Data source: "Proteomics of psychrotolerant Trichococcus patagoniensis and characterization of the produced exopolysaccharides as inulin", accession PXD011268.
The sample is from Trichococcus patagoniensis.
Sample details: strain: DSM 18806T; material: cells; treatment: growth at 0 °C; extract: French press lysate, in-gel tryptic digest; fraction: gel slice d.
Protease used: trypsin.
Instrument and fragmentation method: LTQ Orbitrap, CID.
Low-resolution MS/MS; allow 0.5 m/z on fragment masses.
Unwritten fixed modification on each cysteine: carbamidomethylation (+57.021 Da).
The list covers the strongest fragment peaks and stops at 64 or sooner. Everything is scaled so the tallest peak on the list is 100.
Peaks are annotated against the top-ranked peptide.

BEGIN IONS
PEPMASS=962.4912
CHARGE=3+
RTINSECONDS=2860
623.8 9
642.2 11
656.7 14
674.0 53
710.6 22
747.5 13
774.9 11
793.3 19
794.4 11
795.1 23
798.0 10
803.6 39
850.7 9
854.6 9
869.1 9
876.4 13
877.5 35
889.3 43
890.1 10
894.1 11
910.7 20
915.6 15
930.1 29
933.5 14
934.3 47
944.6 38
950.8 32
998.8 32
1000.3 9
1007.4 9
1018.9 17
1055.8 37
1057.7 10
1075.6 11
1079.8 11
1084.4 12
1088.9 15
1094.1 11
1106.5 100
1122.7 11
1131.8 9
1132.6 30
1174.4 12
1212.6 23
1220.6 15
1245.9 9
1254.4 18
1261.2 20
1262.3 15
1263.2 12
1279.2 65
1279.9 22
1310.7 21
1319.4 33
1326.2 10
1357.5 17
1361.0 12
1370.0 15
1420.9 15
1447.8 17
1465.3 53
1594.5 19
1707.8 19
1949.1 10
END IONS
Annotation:
| m/z | ion |
|---|---|
| 674.0 | y6 |
| 798.0 | y13 2+ or y20 3+ |
| 803.6 | b13 2+ |
| 854.6 | y14 2+ |
| 877.5 | b14 2+ |
| 889.3 | y8 |
| 910.7 | y15 2+ or y23-H2O 3+ |
| 933.5 | b8-H2O |
| 934.3 | b15 2+ |
| 998.8 | b16 2+ |
| 1000.3 | y9-H2O |
| 1055.8 | b17 2+ |
| 1088.9 | y18 2+ |
| 1106.5 | b18 2+ |
| 1132.6 | y10 |
| 1212.6 | b20 2+ |
| 1279.2 | y11 |
| 1310.7 | y22 2+ or b22-H2O 2+ |
| 1319.4 | b22 2+ |
| 1370.0 | b23 2+ |
| 1465.3 | y12 |
| 1594.5 | y13 |
| 1707.8 | y14 |
Top hit: HQIDSEKINLLEWFNENTPDTITK
P(correct): 0.99
Not ruled out: none close
Mods: none
Molecular formula: C128H197N33O43
Calculated mass: 2884.4243 Da
Bond coverage: 13 of 23
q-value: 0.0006
Species: Trichococcus patagoniensis
Neutral mass: 2884.452 Da